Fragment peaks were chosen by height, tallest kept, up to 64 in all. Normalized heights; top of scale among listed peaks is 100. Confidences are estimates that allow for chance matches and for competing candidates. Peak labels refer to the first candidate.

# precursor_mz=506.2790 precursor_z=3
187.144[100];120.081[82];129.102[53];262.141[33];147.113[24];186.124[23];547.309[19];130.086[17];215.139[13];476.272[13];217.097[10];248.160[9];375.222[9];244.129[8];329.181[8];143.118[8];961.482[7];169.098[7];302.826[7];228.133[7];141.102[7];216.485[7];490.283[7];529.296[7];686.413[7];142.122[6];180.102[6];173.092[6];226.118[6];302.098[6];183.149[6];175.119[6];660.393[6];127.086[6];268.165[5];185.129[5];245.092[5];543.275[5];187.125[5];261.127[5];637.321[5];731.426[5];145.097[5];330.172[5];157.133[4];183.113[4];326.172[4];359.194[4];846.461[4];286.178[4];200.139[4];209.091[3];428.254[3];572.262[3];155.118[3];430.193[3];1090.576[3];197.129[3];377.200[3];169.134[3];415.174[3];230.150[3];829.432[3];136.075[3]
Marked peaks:
mz,ion
147.11,y1 +K
262.14,y2 +D
375.22,y3 +L
476.27,y4 +T
547.31,y5 +A
660.39,y6 +L
731.43,y7 +A
846.46,y8 +D
961.48,y9 +D
215.14,b2 +TL
329.18,b3 +N
428.25,b4 +V
129.10,y1-H2O
130.09,y1-NH3
244.13,y2-H2O
529.30,y5-H2O
829.43,y8-NH3
197.13,b2-H2O
187.14,a2
145.10,int. AT-CO
157.13,int. AL-CO
173.09,int. AT
185.13,int. AL
200.14,int. LN-CO
228.13,int. LN
268.17,int. LAT-H2O
286.18,int. LAT
302.10,int. DDA
430.19,int. KDDA
Candidate: TLNVKDDALATLDK, probability 99%
Chemical formula: C65H113N17O24 | Precursor mass error: +0.5 ppm | Intensity explained: 58% | Bonds covered: 12 of 13 | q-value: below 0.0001 | Precursor neutral mass: 1515.815 Da

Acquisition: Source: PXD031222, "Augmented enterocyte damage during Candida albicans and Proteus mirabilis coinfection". The study's record names Candida albicans and Proteus mirabilis HI4320. Recorded for this sample: strain: HI4320; medium: KBM cell culture medium; treatment: none (unconditioned medium); time: 5 h. Cleaved with trypsin. For these measurements the instrument was Q Exactive HF.